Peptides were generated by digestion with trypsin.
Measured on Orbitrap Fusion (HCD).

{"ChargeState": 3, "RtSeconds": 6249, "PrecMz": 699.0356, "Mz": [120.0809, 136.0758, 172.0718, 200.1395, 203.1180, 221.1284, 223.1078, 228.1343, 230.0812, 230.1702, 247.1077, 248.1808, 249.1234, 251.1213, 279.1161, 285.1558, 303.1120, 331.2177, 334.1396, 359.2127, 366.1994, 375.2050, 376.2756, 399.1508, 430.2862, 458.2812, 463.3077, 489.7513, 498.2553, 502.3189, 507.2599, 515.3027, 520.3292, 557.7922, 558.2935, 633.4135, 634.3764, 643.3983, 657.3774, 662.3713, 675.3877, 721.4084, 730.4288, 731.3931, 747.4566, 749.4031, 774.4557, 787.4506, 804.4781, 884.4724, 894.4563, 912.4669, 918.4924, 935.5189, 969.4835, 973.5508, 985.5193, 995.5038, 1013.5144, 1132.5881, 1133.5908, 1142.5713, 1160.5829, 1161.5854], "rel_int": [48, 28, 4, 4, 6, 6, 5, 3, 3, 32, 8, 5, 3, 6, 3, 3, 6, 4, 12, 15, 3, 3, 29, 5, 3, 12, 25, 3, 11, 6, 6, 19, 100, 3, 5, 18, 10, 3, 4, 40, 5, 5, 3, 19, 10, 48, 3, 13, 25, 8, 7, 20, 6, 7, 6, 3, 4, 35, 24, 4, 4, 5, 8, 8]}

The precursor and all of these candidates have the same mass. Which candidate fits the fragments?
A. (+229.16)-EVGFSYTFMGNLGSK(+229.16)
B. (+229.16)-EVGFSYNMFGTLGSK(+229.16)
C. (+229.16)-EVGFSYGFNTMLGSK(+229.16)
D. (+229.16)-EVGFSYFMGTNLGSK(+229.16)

Option A. Matched b and y ion counts: 15 for A, 10 for B, 11 for C and 11 for D.

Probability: 99%
Peak labels: [(120.0809, "F immonium"), (136.0758, "Y immonium"), (172.0718, "int. GN"), (200.1395, "int. NL-CO"), (221.1284, "int. TF-CO"), (228.1343, "int. NL"), (230.1702, "tag ion"), (249.1234, "int. TF"), (251.1213, "int. FM-CO"), (279.1161, "int. FM"), (285.1558, "int. GNL"), (303.1120, "int. MGN"), (331.2177, "a1"), (359.2127, "b1"), (376.2756, "y1"), (430.2862, "a2"), (458.2812, "b2"), (463.3077, "y2"), (502.3189, "y3-H2O"), (515.3027, "b3"), (520.3292, "y3"), (633.4135, "y4"), (634.3764, "a4"), (662.3713, "b4"), (721.4084, "a5"), (730.4288, "y5-NH3"), (731.3931, "b5-H2O"), (747.4566, "y5"), (749.4031, "b5"), (787.4506, "y6-NH3"), (804.4781, "y6"), (884.4724, "a6"), (894.4563, "b6-H2O"), (912.4669, "b6"), (918.4924, "y7-NH3"), (935.5189, "y7"), (985.5193, "a7"), (995.5038, "b7-H2O"), (1013.5144, "b7"), (1132.5881, "a8"), (1133.5908, "a8 M+1"), (1142.5713, "b8-H2O"), (1160.5829, "b8"), (1161.5854, "b8 M+1")]